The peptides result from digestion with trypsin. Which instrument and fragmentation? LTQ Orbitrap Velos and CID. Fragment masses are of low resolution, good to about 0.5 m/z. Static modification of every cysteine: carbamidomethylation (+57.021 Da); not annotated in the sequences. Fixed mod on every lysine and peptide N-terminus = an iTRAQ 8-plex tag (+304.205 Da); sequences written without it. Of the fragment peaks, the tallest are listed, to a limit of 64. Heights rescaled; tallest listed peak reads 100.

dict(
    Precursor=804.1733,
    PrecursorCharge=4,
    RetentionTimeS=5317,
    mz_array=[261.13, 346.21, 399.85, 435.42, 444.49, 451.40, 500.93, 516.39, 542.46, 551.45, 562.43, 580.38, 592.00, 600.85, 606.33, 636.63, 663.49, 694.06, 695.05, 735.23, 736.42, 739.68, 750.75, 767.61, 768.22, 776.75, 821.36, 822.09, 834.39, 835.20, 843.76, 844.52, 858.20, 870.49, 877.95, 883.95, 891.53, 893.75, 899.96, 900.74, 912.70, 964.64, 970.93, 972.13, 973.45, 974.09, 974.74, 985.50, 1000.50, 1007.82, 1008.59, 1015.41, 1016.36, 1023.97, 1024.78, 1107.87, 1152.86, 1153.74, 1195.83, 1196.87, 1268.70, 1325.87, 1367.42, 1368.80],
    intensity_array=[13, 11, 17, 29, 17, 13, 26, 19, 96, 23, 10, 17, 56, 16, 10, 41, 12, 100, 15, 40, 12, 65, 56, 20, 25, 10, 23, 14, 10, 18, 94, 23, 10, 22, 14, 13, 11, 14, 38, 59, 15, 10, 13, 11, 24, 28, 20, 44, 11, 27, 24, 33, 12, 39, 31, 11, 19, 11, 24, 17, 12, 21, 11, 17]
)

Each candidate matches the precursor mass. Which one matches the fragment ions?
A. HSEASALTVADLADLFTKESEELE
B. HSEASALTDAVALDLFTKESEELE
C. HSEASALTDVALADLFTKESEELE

A. The b and y ion matches total 23 for A, 17 for B and 19 for C.

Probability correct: 99%
Assignments: 261.13 = y2, 444.49 = b6^2, 500.93 = b7^2, 551.45 = b8^2, 600.85 = b9^2, 606.33 = y5, 636.63 = b10^2, 694.06 = b11^2, 735.23 = y6, 736.42 = y6 isotope, 750.75 = b12^2, 834.39 = b14-18^2, 843.76 = b14^2, 858.20 = y12^2, 899.96 = b15^2, 964.64 = b16-18^2, 973.45 = b16^2, 985.50 = b22^3, 1000.50 = b7, 1007.82 = y15^2, 1023.97 = b17^2, 1107.87 = y17^2, 1268.70 = y8, 1368.80 = b11-18